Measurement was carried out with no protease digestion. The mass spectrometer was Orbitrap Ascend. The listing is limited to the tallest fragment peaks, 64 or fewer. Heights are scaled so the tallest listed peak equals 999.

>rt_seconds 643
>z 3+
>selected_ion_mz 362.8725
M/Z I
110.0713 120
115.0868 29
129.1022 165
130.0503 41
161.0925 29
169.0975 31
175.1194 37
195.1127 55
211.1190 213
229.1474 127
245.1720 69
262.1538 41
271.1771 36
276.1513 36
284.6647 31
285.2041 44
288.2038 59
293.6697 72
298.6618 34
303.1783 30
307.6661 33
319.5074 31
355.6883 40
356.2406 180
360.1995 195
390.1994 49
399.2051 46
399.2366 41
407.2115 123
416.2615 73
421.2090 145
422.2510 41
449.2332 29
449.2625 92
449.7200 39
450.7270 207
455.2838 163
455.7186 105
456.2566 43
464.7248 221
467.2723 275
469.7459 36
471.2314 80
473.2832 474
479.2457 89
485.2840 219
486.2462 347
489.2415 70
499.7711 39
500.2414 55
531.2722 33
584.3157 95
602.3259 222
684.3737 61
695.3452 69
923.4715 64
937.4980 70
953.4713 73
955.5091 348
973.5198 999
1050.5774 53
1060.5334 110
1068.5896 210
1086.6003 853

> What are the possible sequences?
ARKEEGQRL
Confidence: 0.99
Also possible: none found

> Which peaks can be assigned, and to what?
1086.6003  p
473.2832  y4
955.5091  b8
467.2723  b4-H2O
602.3259  y5
485.2840  b4
211.1190  b2-NH3
356.2406  b3
584.3157  y5-H2O
471.2314  internal-EGQR
416.2615  y3
937.4980  b8-H2O
288.2038  y2
456.2566  y4-NH3
399.2366  y3-NH3
499.7711  y8-NH3^2
271.1771  y2-NH3
469.7459  b8-NH3^2
298.6618  b5-H2O^2
307.6661  b5^2